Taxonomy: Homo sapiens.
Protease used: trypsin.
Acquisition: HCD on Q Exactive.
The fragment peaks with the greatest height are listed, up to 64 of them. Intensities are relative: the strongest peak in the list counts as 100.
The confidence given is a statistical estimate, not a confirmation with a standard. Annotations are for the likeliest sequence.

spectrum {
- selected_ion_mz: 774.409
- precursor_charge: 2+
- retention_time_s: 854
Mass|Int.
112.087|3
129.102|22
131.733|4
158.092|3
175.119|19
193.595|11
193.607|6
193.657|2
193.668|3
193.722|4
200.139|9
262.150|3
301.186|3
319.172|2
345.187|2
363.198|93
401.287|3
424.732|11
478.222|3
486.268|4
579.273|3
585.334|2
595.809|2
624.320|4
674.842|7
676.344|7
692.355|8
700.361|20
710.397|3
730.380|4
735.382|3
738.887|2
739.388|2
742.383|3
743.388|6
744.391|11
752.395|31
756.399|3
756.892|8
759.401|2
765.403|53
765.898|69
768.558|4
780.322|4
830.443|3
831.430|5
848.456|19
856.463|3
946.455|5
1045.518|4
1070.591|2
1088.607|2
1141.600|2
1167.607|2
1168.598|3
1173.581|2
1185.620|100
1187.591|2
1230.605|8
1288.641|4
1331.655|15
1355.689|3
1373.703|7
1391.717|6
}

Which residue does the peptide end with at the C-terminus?
R, that is, arginine.

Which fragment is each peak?
imm(R-NH3) 112.087, y1-NH3 158.092, y1 175.119, b2 200.139, y2 262.150, b3 301.186, y3-H2O 345.187, y3 363.198, y7^2 424.732, y4 478.222, b6 486.268, y5 579.273, b7 585.334, y11^2 595.809, y12^2 624.320, y13^2 674.842, y6 692.355, b8 700.361, y14-NH3^2 730.380, y14^2 738.887, y14^2 M+1 739.388, precursor-H2O^2 765.403, precursor-NH3^2 765.898, y7-H2O 830.443, y7-NH3 831.430, y7 848.456, b9 856.463, y8-NH3 946.455, y9-NH3 1045.518, b11 1070.591, b12-H2O 1167.607, b12-NH3 1168.598, y11-NH3 1173.581, b12 1185.620, y12-NH3 1230.605, y13-NH3 1331.655, b14-H2O 1355.689, b14 1373.703

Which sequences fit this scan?
AKTGGAVDRLTDTSR (99%)

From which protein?
Tubulin polymerization-promoting protein family member 3 (TPPP3, Q9BW30), residues 116 to 130.